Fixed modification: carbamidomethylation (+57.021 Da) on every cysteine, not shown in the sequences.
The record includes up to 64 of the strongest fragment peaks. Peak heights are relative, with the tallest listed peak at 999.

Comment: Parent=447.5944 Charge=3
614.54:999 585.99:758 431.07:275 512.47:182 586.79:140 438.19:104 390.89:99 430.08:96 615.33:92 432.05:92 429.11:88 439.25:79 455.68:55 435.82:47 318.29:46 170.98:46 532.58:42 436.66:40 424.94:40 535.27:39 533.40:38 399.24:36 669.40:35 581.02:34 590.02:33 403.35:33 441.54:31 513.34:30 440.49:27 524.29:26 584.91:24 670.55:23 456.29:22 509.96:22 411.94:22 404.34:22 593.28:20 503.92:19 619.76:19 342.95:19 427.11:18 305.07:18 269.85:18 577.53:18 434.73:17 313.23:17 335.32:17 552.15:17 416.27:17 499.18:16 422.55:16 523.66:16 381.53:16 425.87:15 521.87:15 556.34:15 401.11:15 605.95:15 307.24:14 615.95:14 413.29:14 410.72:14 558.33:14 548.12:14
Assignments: y6 = 669.40, y7^2+ = 399.24, y9^2+ = 512.47, y10^2+ = 585.99, y11^2+ = 614.54, b3 = 318.29, b4 = 431.07, b4 isotope = 432.05
Peptide candidates:
1. LGFLIQHNLTGK [0.99]
PTMs: none | Chemical formula: C62H101N17O16 | Theoretical neutral mass: 1339.7612 Da | Error: +0.1 ppm | Bonds covered: 6 of 11 | Measured neutral mass: 1339.761 Da | Cleavage: one end was not made by the enzyme

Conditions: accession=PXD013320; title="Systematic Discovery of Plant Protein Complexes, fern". Derived from Ceratopteris richardii. Sample details: run type: fraction series; material: frond extract; extract: native extract, size exclusion chromatography. The protease here was trypsin. Analysis was carried out on Orbitrap Fusion. Fragment m/z values are accurate only to about 0.5.